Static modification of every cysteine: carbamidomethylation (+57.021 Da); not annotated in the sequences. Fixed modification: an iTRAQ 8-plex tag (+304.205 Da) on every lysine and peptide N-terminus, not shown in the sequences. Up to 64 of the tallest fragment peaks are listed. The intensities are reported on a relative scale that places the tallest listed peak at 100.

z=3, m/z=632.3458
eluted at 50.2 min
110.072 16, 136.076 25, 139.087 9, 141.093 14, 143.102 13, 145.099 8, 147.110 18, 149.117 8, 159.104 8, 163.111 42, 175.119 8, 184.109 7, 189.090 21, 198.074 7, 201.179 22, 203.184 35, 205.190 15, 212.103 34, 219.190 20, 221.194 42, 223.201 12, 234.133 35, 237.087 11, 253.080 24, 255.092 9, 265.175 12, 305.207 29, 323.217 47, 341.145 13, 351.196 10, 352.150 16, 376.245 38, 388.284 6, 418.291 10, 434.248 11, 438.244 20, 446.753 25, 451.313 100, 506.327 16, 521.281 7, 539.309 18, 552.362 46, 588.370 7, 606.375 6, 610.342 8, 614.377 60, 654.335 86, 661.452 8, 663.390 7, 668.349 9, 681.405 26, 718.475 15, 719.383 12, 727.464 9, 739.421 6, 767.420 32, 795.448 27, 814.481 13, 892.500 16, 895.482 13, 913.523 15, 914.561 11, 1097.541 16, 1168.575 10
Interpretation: AYDLQSDAIYK (50%) or AYDLQSDALYK (50%)
Leucine and isoleucine cannot be told apart here.
Fragment ions, taking the likeliest candidate: 136.08 is Imm-Y; 376.25 is b(1); 451.31 is y(1); 539.31 is b(2); 614.38 is y(2); 654.34 is b(3); 727.46 is y(3); 739.42 is a(4); 767.42 is b(4); 895.48 is b(5); 913.52 is y(5); 1097.54 is b(7); 1168.58 is b(8)

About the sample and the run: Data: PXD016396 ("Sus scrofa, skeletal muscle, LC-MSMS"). Species: Sus scrofa domesticus. The protease here was trypsin. Mass spectrometer Orbitrap Fusion, fragmentation HCD.